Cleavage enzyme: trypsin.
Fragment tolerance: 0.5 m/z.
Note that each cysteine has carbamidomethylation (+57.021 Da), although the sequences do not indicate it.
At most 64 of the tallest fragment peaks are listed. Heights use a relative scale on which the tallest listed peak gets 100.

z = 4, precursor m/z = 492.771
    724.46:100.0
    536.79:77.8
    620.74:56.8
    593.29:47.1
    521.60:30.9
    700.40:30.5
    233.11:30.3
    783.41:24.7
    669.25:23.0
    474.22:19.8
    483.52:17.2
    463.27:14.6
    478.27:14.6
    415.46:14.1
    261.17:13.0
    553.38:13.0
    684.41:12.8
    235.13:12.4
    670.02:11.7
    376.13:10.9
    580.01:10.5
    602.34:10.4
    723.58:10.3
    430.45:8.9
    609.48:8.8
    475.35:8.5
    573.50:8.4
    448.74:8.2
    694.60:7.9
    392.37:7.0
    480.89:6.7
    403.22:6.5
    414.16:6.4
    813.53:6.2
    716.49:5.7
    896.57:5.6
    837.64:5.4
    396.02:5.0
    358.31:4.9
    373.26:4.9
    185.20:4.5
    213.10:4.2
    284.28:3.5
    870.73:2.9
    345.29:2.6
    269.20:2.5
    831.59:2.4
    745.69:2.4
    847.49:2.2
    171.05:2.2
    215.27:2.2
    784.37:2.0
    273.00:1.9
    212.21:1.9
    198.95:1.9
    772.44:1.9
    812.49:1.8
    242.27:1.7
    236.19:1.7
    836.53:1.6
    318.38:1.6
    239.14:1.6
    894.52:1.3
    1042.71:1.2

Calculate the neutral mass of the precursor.
(m/z − 1.00728) × 4 = 1967.055 Da.

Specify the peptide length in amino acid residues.
Residue count: 19.

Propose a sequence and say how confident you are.
LVEAGVDVLVIDTAHGHSK[Label:13C(6)15N(2)]
Confidence: 99%

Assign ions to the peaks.
573.50 y5
373.26 y7²⁺
536.79 y10²⁺
358.31 y10³⁺
593.29 y11²⁺
700.40 y13²⁺
213.10 b2
684.41 b7
783.41 b8
896.57 b9
448.74 b9²⁺
478.27 y9-H2O²⁺
185.20 a2
784.37 b8 isotope